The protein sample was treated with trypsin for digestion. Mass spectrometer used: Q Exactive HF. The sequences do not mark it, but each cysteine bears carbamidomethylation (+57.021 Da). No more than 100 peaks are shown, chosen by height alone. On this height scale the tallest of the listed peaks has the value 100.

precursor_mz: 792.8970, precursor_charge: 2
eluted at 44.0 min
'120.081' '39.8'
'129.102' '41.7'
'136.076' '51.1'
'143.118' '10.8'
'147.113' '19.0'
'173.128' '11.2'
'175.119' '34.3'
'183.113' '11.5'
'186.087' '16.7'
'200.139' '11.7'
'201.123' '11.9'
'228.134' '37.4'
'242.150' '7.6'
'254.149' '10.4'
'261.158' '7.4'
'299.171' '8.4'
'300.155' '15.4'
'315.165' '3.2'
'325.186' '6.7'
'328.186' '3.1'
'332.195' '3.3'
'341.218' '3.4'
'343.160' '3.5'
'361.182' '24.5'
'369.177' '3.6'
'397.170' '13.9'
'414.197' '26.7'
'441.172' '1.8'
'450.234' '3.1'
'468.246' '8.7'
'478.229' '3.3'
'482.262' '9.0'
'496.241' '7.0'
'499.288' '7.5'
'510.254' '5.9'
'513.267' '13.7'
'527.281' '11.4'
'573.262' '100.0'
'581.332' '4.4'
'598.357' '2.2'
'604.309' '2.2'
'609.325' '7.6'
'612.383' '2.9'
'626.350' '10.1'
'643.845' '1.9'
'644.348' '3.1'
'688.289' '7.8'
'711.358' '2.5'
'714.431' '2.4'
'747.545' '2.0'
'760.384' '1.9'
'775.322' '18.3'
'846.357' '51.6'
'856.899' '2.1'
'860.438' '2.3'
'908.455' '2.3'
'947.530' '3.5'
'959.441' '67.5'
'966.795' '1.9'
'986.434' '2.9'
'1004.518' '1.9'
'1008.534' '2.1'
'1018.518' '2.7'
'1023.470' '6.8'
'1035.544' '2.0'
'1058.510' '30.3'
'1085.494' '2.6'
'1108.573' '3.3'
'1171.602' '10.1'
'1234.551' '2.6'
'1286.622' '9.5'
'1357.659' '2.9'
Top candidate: LNADLVIASDPDADR
Match confidence: 99%
Molecular formula: C66H109N19O26
Theoretical neutral mass: 1583.7791 Da
Bond coverage: 11 of 14
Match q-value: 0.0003
Observed mass: 1583.779 Da
Stretches of unproven order: L1-N2, P11-D12, A13-D14
Annotation: y(1)+ = 175.119, y(3)+ = 361.182, y(5)+ = 573.262, y(6)+ = 688.289, y(7)+ = 775.322, y(8)+ = 846.357, y(9)+ = 959.441, y(10)+ = 1058.510, y(11)+ = 1171.602, y(12)+ = 1286.622, y(13)+ = 1357.659, b(2)+ = 228.134, b(3)+ = 299.171, b(4)+ = 414.197, b(5)+ = 527.281, b(6)+ = 626.350, b(4)-NH3+ = 397.170, b(5)-NH3+ = 510.254, b(6)-NH3+ = 609.325, a(2)+ = 200.139, a(5)+ = 499.288, a(6)+ = 598.357, int(NA) = 186.087, int(ADL) = 300.155, int(DLV) = 328.186